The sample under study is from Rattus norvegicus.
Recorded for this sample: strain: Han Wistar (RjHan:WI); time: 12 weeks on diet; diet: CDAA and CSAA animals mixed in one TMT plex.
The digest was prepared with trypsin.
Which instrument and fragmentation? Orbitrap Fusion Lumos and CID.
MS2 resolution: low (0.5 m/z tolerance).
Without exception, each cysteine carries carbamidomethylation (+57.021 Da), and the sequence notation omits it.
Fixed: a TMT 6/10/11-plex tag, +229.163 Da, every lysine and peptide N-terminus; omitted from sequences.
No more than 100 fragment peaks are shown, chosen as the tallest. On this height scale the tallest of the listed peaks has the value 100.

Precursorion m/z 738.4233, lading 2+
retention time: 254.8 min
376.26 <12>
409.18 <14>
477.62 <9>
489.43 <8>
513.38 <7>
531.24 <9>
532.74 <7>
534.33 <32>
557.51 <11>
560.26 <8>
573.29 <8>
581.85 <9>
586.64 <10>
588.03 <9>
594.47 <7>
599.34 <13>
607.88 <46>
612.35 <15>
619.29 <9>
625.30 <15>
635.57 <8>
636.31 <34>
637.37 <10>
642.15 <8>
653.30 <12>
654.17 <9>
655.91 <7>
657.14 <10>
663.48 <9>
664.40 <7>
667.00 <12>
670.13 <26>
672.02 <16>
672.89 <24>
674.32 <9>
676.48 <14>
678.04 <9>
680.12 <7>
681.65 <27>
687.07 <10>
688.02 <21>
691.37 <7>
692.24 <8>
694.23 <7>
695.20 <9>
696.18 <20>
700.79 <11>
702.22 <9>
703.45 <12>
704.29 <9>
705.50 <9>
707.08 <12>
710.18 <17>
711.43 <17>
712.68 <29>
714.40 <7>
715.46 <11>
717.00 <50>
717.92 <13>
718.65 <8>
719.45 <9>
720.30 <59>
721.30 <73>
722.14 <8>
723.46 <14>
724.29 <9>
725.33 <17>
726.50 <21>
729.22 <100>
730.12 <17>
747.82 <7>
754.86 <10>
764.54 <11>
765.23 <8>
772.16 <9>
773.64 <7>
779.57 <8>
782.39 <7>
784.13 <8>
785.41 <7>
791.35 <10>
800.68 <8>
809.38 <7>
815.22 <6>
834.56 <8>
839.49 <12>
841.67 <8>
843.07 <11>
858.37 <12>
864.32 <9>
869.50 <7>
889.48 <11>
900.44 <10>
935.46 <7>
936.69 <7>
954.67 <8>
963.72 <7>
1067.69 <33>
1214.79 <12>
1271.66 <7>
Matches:
  AVIVVQDIFGW - 0.99
Formula: C69[13C]4H111N14[15N]O17; Theoretical neutral mass: 1474.8387 Da; Share of listed intensity explained: 18%; Bonds covered: 8 of 10; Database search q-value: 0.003
Fragment matches: 729.22 [prec-H2O^2]; 1067.69 [b8]; 711.43 [b5]; 612.35 [b4]; 409.18 [y3]; 1214.79 [b9]; 839.49 [b6]; 619.29 [y5-H2O]; 864.32 [y7]; 765.23 [y6]; 954.67 [b7]; 594.47 [b4-H2O]; 513.38 [b3]; 1271.66 [b10]